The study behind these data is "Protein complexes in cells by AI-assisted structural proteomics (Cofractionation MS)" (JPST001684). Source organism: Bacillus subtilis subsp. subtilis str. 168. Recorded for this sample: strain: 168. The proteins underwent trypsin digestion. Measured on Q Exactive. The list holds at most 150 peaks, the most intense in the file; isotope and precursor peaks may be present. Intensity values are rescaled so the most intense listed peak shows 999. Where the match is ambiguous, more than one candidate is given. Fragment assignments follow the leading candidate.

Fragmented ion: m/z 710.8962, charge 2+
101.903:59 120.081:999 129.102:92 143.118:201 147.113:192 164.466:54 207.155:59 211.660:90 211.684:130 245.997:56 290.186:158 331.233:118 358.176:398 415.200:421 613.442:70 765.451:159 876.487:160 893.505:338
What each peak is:
147.113	y1
331.233	y3
765.451	y7
893.505	y8
358.176	b3
415.200	b4
129.102	y1-H2O
876.487	y8-NH3
120.081	imm F
Best candidate: (pyro)-QVFGIQSFSLAIK, probability 99%
Formula: C68H105N15O18; Calculated mass: 1419.7762 Da; Intensity explained: 77%; Species: Bacillus subtilis; Stretches of unproven order: Q1-F3, S7-L10, A11-I12